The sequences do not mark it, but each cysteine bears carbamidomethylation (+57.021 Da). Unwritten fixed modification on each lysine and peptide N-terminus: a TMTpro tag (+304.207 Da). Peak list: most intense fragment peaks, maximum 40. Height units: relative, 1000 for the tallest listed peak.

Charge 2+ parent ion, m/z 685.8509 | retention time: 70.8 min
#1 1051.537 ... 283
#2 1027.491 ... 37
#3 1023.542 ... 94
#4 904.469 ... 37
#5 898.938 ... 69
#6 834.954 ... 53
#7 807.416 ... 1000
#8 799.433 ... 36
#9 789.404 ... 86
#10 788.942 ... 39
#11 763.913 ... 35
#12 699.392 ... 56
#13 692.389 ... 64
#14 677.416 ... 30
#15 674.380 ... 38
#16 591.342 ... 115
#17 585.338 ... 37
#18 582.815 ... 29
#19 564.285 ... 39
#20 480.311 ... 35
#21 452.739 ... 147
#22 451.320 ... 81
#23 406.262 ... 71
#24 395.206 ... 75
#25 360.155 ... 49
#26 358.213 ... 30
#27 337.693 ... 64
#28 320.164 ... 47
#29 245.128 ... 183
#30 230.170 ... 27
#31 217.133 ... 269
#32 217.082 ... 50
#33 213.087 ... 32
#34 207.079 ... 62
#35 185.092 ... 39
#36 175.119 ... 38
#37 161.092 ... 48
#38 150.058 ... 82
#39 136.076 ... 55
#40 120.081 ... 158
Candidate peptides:
1. TGQTDPFLGM (confident)
Molecular formula: C54[13C]7H96N12[15N]2O19S; Precursor error: +0.0 ppm; Bonds covered: 8 of 9; Observed mass: 1369.687 Da
What each peak is: b5 at 807.42, b7 at 1051.54, int. PF-CO at 217.13, int. PF at 245.13, immonium F at 120.08, b3 at 591.34, a7 at 1023.54, b5-H2O at 789.40, y1 at 150.06, b1 at 406.26, b4 at 692.39, y2 at 207.08, int. TD at 217.08, int. DPF at 360.16, y3 at 320.16, int. DP-CO at 185.09, y5 at 564.29, b4-H2O at 674.38, b6 at 904.47, int. DP at 213.09, int. PFL at 358.21

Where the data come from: Taxon: Mus musculus. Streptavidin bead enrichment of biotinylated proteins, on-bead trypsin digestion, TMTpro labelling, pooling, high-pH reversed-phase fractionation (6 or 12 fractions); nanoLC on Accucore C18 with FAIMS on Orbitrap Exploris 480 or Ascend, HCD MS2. Sample conditions: extract: streptavidin-enriched biotinylated proteins; fraction: fraction 4. Digestion of the proteins employed trypsin. Precursors were fragmented using HCD.